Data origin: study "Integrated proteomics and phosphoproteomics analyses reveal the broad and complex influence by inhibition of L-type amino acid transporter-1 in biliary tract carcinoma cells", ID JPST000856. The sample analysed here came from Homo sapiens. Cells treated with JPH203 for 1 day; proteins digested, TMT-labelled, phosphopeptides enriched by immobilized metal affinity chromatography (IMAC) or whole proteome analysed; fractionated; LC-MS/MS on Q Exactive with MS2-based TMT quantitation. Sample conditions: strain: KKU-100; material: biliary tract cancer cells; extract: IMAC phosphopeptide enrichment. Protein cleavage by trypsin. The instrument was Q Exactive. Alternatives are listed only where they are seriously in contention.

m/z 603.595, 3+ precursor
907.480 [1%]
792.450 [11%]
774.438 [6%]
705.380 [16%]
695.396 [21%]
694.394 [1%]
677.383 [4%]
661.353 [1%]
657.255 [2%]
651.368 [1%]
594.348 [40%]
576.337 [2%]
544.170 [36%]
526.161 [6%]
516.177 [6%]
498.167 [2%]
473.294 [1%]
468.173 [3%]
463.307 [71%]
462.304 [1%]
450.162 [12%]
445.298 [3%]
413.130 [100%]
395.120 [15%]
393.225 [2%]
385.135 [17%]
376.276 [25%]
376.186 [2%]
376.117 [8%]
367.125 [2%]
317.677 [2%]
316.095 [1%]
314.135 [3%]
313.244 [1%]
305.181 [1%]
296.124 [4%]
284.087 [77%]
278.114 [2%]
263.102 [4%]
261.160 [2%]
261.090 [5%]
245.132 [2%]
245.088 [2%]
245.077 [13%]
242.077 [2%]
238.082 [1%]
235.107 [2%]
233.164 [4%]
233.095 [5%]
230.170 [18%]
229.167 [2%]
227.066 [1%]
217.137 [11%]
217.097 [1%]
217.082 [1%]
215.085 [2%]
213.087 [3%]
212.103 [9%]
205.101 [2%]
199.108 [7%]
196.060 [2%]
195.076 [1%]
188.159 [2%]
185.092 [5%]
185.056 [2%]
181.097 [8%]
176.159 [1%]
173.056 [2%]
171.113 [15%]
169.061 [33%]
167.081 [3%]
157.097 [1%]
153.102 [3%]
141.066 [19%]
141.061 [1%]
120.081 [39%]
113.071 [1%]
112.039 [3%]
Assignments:
* 120.081 = imm. F
* 169.061 = b2-H3PO4
* 171.113 = int. PT-CO
* 173.056 = int. GD
* 181.097 = int. PT-H2O
* 185.092 = int. DP-CO
* 199.108 = int. PT
* 205.101 = int. TM-CO
* 213.087 = int. DP
* 215.085 = int. TM-H2O
* 217.082 = int. DE-CO
* 217.137 = int. MI-CO
* 227.066 = int. DE-H2O
* 230.170 = cleaved tag
* 233.095 = int. TM
* 233.164 = int. IF-CO
* 235.107 = int. FD-CO
* 245.077 = int. DE
* 245.132 = int. MI
* 261.090 = int. EM
* 261.160 = int. IF
* 263.102 = int. FD
* 284.087 = b3-H3PO4
* 296.124 = int. DPT-H2O
* 314.135 = int. DPT
* 376.117 = int. DEM
* 376.186 = int. IFD
* 376.276 = y1
* 413.130 = b4-H3PO4
* 445.298 = y2-H2O
* 463.307 = y2
* 544.170 = b5-H3PO4
* 576.337 = y3-H2O
* 594.348 = y3
* 657.255 = b6-H3PO4
* 677.383 = y4-H2O
* 695.396 = y4
* 774.438 = y5-H2O
* 792.450 = y5
* 907.480 = y6
Assignment: (ac)-S(ph)GDEMIFDPTMSK(tmt), very high
Modifications: acetylation on the N-terminus, phosphorylation on S1 and a TMT 6/10/11-plex tag on K13
Calculated mass: 1807.7612 Da
Intensity explained: 80%
Protein's organism: Homo sapiens
Measured neutral mass: 1807.763 Da
Residues the ladder does not order: S1-F7